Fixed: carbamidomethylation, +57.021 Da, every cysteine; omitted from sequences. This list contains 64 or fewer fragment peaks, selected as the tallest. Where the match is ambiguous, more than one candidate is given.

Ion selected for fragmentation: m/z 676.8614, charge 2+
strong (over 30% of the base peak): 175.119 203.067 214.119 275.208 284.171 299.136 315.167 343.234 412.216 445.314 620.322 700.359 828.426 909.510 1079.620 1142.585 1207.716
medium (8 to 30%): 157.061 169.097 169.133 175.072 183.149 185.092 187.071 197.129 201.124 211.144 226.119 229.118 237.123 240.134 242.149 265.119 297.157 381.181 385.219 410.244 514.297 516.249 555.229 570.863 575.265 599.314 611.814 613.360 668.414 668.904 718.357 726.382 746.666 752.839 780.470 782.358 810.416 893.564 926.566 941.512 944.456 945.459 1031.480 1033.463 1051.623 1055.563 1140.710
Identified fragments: 284.171 [y2], 385.219 [y3], 599.314 [y5], 700.359 [y6], 828.426 [y7], 941.512 [y8], 1055.563 [y9], 1142.585 [y10], 620.322 [y11^2+], 211.144 [b2], 412.216 [b4], 810.416 [y7-H2O], 611.814 [y11-NH3^2+], 183.149 [a2], 297.157 [internal SNL-H2O], 299.136 [internal PSN], 315.167 [internal SNL]
Rank 1: LPSNLQTDVTHK
Confidence: 0.99
Mods: none
Calculated mass: 1351.7096 Da
Error: -1.0 ppm
Matched intensity: 33%
Backbone bonds with an ion: 9 of 11
Observed mass: 1351.708 Da

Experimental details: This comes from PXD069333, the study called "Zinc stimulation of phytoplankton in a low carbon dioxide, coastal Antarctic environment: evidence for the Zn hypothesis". Shipboard incubation experiments with natural coastal Antarctic phytoplankton communities tested whether zinc, iron and vitamin B12 limit growth. Seawater was amended with iron, zinc, B12, combinations, or the iron chelator desferrioxamine B, and the biomass was analysed by metaproteomics to detect zinc and iron stress proteins. The digestion used trypsin. MS/MS acquired on Orbitrap Fusion.